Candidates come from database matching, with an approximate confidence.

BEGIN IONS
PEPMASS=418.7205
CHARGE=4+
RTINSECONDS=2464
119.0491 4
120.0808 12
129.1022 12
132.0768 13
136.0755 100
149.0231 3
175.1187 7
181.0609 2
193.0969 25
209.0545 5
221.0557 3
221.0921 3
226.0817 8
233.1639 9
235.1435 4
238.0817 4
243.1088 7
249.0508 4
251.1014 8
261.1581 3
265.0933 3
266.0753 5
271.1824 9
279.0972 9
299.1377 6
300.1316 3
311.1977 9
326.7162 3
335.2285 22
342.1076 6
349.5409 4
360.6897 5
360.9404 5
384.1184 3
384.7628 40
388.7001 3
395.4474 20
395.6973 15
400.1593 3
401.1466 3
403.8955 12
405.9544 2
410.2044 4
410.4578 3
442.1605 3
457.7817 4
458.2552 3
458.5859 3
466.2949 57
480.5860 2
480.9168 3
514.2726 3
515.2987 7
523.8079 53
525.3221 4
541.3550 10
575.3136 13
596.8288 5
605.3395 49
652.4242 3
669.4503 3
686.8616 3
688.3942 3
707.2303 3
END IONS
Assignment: NQGYYDYVKPRLR
Certainty: 0.99
Theoretical neutral mass: 1670.8529 Da; Explained intensity: 70%; Species: Mus musculus
Peak annotations: 136.0755: imm Y, 466.2949: y7^2+, 523.8079: y8^2+, 605.3395: y9^2+, 384.7628: y6^2+, 193.0969: internal GY-CO, 335.2285: y5^2+, 403.8955: y9^3+, 541.3550: y4, 311.1977: y7^3+, 271.1824: y4^2+, 279.0972: internal YD, 251.1014: internal YD-CO, 226.0817: b2-NH3, 175.1187: y1, 515.2987: y8-NH3^2+, 243.1088: b2, 596.8288: y9-NH3^2+, 349.5409: y8^3+, 457.7817: y7-NH3^2+, 442.1605: internal YYD, 669.4503: y5, 652.4242: y5-NH3, 221.0921: internal GY, 300.1316: b3, 326.7162: y5-NH3^2+

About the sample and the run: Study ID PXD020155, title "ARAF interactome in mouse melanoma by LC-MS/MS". Sample source (organism): Mus musculus. Experimental condition: strain: NRAS-mutated mouse melanoma cells; material: cultured melanoma cells; medium: HAM F-12 with 10% fetal bovine serum; extract: anti-ARAF immunoprecipitation, on-bead tryptic digest. Enzyme: trypsin. The measurements used Q Exactive HF-X as the mass spectrometer and HCD for fragmentation.